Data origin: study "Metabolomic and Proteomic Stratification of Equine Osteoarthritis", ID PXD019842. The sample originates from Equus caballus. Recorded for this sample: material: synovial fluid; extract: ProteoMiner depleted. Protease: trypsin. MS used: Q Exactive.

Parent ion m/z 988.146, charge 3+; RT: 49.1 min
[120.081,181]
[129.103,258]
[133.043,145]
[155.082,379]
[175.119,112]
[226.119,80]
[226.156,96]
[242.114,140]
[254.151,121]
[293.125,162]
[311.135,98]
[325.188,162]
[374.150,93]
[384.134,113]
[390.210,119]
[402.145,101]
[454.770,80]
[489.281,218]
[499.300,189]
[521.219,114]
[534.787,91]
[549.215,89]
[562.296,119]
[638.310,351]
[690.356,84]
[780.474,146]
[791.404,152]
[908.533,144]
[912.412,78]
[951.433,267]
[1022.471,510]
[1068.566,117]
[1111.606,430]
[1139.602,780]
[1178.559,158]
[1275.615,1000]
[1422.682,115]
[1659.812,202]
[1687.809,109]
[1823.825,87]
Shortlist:
1. (cam)-VSVRPLAQC(cam)APGSC(cam)FPGVAC(cam)TQTASGAR	0.75
2. another sequence or form	0.25
Neutral mass: 2961.416 Da
Labelled peaks:
imm(F): 120.081
a1+: 129.103
imm(C(cam)): 133.043
int. PG: 155.082
y1+: 175.119
b2-H2O+: 226.119
int. PGS: 242.114
int. PGV: 254.151
b3-H2O+: 325.188
y4+: 390.210
int. PGSC(cam): 402.145
b8++: 454.770
b4+: 499.300
b9++: 534.787
int. PGSC(cam)F: 549.215
y6+: 562.296
y13++: 638.310
y7+: 690.356
b7+: 780.474
y8+: 791.404
b8+: 908.533
y18++: 912.412
y9+: 951.433
y10+: 1022.471
b9+: 1068.566
a10+: 1111.606
b10+: 1139.602
y12+: 1178.559
y13+: 1275.615
y14+: 1422.682
a15+: 1659.812
b15+: 1687.809
y18+: 1823.825